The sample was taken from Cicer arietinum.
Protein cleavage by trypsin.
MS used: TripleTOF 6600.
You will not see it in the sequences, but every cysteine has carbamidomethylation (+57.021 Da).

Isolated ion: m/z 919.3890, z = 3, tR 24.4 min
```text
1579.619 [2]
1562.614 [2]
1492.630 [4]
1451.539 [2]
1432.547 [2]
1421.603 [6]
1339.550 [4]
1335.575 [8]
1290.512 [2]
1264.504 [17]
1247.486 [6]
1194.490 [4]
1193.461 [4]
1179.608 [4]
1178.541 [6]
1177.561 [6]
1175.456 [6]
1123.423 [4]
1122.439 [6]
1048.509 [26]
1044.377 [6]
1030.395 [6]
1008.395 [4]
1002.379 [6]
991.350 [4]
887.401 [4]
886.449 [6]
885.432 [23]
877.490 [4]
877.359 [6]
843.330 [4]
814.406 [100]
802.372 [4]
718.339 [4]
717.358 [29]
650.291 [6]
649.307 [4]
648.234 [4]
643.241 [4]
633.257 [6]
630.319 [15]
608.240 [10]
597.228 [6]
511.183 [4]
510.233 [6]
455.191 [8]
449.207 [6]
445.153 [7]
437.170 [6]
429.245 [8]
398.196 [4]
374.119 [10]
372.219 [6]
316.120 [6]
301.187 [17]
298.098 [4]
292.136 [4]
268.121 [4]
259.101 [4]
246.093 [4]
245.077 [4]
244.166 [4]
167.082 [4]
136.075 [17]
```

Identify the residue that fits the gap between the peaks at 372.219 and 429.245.
They sit 57.026 apart, and that matches glycine (G) (residue mass 57.021).

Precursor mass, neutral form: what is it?
Evaluating 3 × (m/z − 1.00728) gives 2755.145 Da.

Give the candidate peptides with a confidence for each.
MYQGGAGPDMGGAAADEEYAPSGGSGAGPK, 99%

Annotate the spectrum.
244.17 y2+; 301.19 y3+; 372.22 y4+; 429.25 y5+; 630.32 y8+; 717.36 y9+; 814.41 y10+; 885.43 y11+; 1048.51 y12+; 1177.56 y13+; 1421.60 y15+; 1492.63 y16+; 608.24 b6+; 877.36 b9+; 1008.40 b10+; 1122.44 b12+; 1193.46 b13+; 1264.50 b14+; 1579.62 b17+; 648.23 b7-NH3+; 991.35 b10-NH3+; 1175.46 b13-H2O+; 1247.49 b14-NH3+; 1432.55 b16-H2O+; 1562.61 b17-NH3+; 245.08 internal DE; 374.12 internal DEE; 445.15 internal ADEE; 136.08 immonium Y

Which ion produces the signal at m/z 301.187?
Ion y3+ is the peak at m/z 301.187: the last 3 residues (GPK), charge 1+.

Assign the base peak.
What appears at m/z 814.406 is y10+, namely the last 10 residues (PSGGSGAGPK), charge 1+.

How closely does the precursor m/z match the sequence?
Calculation gives m/z 919.3903, hence an error of -1.4 ppm.

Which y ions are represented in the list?
y2, y3, y4, y5, y8, y9, y10, y11, y12, y13, y15 and y16.